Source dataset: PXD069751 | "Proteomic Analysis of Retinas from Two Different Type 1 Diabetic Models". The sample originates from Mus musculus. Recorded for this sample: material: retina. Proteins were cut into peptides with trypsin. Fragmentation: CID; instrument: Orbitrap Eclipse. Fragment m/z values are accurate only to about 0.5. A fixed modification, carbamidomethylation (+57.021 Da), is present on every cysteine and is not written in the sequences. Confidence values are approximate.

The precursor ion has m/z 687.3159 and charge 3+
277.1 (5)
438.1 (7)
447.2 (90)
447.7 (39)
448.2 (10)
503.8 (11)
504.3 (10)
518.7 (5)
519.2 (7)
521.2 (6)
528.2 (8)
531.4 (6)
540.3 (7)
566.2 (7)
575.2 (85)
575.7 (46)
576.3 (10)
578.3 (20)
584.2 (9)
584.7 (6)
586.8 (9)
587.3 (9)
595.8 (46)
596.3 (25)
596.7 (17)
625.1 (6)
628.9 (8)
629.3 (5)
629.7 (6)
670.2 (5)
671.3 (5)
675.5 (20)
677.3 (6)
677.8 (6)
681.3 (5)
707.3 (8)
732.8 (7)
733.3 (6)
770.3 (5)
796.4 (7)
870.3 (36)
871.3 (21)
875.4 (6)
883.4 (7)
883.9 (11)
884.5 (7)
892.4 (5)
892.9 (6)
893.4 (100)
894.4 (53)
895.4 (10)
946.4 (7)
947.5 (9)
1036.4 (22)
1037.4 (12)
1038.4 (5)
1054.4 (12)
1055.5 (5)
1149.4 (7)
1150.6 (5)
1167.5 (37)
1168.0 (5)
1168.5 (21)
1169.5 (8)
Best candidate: FELSDDYPSLPSMGWTSK, 0.90
Molecular formula: C93H134N20O31S; Theoretical neutral mass: 2058.9245 Da; Share of listed intensity explained: 62%; Precursor neutral mass: 2058.926 Da; Order not fixed by the main ion series: F1-E2, L3-D6, P8-S9, S12-M13, W15-K18
Marked peaks: 521.2 = y4; 578.3 = y5 +G; 796.4 = y7 +SM; 893.4 = y8 +P; 447.2 = y8++; 503.8 = y9++ +L; 595.8 = y11++ +PS; 677.3 = y12++ +Y; 892.4 = y16++; 277.1 = b2 +FE; 707.3 = b6; 870.3 = b7 +Y; 1054.4 = b9 +PS; 1167.5 = b10 +L; 584.2 = b10++; 770.3 = b14++; 875.4 = y8-H2O; 586.8 = y11-H2O++; 883.4 = y16-H2O++; 1036.4 = b9-H2O; 518.7 = b9-H2O++; 575.2 = b10-H2O++; 732.8 = b13-H2O++; 871.3 = b7 M+1; 894.4 = y8 M+1; 1037.4 = b9-H2O M+1; 1055.5 = b9 M+1